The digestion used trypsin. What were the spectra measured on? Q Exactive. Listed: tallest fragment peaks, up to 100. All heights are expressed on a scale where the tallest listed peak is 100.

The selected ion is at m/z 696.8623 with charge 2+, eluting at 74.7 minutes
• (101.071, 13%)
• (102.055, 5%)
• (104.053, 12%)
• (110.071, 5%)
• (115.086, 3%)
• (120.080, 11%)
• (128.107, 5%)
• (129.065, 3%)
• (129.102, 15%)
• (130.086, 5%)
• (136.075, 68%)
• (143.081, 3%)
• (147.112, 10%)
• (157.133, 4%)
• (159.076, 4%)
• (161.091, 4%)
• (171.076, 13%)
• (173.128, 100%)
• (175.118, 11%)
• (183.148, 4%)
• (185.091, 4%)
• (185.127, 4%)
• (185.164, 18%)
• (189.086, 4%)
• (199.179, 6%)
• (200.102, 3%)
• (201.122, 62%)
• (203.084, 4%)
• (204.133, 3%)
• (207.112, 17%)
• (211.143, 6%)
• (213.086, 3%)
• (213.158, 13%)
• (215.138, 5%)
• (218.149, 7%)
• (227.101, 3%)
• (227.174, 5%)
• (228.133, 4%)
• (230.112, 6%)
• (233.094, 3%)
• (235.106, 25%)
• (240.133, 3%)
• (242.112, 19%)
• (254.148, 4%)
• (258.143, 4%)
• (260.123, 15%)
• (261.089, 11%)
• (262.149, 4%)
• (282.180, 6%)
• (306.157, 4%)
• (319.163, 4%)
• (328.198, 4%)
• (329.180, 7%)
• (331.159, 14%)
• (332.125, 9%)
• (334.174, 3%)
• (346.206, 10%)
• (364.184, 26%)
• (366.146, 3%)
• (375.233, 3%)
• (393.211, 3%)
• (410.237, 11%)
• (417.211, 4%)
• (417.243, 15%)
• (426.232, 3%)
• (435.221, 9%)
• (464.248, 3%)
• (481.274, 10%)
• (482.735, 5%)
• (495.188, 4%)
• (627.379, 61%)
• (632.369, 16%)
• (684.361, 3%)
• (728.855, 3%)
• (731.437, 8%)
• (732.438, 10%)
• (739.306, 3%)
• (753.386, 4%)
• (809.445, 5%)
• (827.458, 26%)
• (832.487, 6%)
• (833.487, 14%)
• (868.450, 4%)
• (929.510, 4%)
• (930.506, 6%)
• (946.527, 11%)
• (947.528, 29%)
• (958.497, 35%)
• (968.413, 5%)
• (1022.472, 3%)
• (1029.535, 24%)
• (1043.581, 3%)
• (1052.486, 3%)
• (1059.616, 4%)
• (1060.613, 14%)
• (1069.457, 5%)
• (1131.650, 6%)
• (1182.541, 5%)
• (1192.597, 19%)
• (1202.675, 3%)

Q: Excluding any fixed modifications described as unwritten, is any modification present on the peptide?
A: No modification to report.

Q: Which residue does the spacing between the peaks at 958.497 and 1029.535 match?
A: That is a gap of 71.038, so it matches alanine (A) (residue mass 71.037).

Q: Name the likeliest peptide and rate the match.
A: {"TVYAMEAPLAQAK": 0.99}

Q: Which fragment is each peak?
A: [(101.071, "Imm-Q"), (102.055, "Imm-E"), (104.053, "Imm-M"), (129.102, "y1-H2O"), (130.086, "y1-NH3"), (136.075, "Imm-Y"), (147.112, "y1"), (157.133, "LA-CO internal"), (173.128, "a2"), (183.148, "PL-CO internal"), (185.127, "LA internal"), (200.102, "AQ internal"), (201.122, "b2"), (203.084, "AM internal"), (207.112, "YA-CO internal"), (211.143, "PL internal"), (218.149, "y2"), (233.094, "ME-CO internal"), (235.106, "YA internal"), (261.089, "ME internal"), (282.180, "APL internal"), (328.198, "y3-H2O"), (329.180, "y3-NH3"), (332.125, "AME internal"), (334.174, "VYA internal"), (346.206, "y3"), (364.184, "b3"), (366.146, "YAM internal"), (410.237, "PLAQ internal"), (417.211, "b4-H2O"), (417.243, "y4"), (435.221, "b4"), (481.274, "PLAQA internal"), (495.188, "YAME internal"), (627.379, "y6"), (809.445, "y8-H2O"), (827.458, "y8"), (958.497, "y9"), (1029.535, "y10"), (1192.597, "y11")]
Probable co-eluting peptide: TSAALNTVGTVISR [z=2] - y1 175.118, b2 189.086, b3 260.123, y2 262.149, b4 331.159, y3 375.233, y6 632.369, y7 731.437, y8 832.487, y9 946.527, y10 1059.616